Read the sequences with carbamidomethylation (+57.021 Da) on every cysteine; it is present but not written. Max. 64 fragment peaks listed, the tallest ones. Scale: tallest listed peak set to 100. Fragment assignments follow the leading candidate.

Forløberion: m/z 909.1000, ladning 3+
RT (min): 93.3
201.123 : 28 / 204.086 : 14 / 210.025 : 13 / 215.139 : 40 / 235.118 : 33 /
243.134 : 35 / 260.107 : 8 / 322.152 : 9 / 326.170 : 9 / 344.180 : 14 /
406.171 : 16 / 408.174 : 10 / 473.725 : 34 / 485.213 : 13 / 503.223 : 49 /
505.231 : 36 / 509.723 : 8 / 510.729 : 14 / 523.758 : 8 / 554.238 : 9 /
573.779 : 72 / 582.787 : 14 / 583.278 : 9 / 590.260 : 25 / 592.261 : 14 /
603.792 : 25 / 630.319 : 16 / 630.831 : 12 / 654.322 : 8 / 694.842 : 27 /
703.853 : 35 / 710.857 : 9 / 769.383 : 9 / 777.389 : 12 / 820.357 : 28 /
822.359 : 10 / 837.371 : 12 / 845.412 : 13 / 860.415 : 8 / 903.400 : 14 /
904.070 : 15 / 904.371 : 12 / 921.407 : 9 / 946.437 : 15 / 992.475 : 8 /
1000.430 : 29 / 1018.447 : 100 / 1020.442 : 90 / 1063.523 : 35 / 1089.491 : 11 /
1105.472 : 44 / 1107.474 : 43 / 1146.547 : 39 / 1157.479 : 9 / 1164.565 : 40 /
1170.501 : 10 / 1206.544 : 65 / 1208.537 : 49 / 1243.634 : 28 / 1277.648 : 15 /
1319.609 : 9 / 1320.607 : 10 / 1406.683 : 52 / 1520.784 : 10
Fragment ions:
406.171: y3 +HSY
503.223: y4 +P
590.260: y5 +S
820.357: y7 +TE
921.407: y8 +T
1018.447: y9 +P
509.723: y9^2+
1105.472: y10 +S
1206.544: y11 +T
1319.609: y12 +I
201.123: b2 +VT
777.389: b7
992.475: b9 +NT
1063.523: b10 +A
1164.565: b11 +T
582.787: b11^2+
1277.648: b12 +L
1406.683: b13 +E
703.853: b13^2+
485.213: y4-H2O
903.400: y8-H2O
1000.430: y9-H2O
523.758: b10-NH3^2+
1146.547: b11-H2O
573.779: b11-H2O^2+
630.319: b12-H2O^2+
694.842: b13-H2O^2+
845.412: b16-H2O^2+
215.139: TL internal
235.118: PH internal
243.134: LE internal
322.152: SPH internal
326.170: TLE-H2O internal
344.180: TLE internal
1320.607: y12 iso1
Sequences that fit: {"VTPDHVQNTATLEITSPTTESPHSY": 0.99}
Modified residues: none | Molecular formula: C117H181N31O44 | Calculated mass: 2724.2879 Da | Bonds covered: 15 of 24 | Organism: Homo sapiens

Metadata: This sample is of Homo sapiens origin. Sample details: material: saphenous vein tissue; clinical group: varicose vein; extract: 4 M guanidine hydrochloride extract. The spectra were recorded with HCD fragmentation.